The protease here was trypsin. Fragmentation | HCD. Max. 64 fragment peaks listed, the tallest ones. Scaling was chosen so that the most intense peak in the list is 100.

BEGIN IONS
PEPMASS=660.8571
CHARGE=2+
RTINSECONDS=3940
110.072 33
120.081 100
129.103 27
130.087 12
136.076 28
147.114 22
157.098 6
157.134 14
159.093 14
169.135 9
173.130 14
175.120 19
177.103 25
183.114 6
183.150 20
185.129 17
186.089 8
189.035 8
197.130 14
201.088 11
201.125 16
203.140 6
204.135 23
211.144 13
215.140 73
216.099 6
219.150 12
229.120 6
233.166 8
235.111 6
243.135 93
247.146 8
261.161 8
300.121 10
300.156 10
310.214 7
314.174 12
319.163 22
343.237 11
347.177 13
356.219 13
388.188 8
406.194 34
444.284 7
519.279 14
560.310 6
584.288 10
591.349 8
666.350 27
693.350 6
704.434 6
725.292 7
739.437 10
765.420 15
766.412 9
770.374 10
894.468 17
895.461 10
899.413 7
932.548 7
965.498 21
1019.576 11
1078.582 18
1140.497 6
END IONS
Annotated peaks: 147.114 = y1 +K, 204.135 = y2 +G, 319.163 = y3 +N[Deamidated], 406.194 = y4 +S, 519.279 = y5 +L, 666.350 = y6 +F, 765.420 = y7 +V, 894.468 = y8 +E, 965.498 = y9 +A, 1078.582 = y10 +L, 243.135 = b2 +LE, 356.219 = b3 +L, 129.103 = y1-H2O, 130.087 = y1-NH3, 388.188 = y4-H2O, 215.140 = a2, 157.134 = int(LA-CO), 173.130 = int(LS-CO), 183.114 = int(LS-H2O), 185.129 = int(LA), 201.088 = int(AE), 201.125 = int(LS), 219.150 = int(VF-CO), 229.120 = int(EV), 233.166 = int(FL-CO), 247.146 = int(VF), 261.161 = int(FL), 300.156 = int(AEV), 314.174 = int(ELA), 120.081 = F immonium
Best match: LELAEVFLSN[Deamidated]GK
Probability correct: 0.99
Modified residues: deamidation on N10 | Calculated monoisotopic mass: 1319.6973 Da | Matched intensity: 65% | Bonds covered: 10 of 11 | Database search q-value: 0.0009 | Neutral mass: 1319.700 Da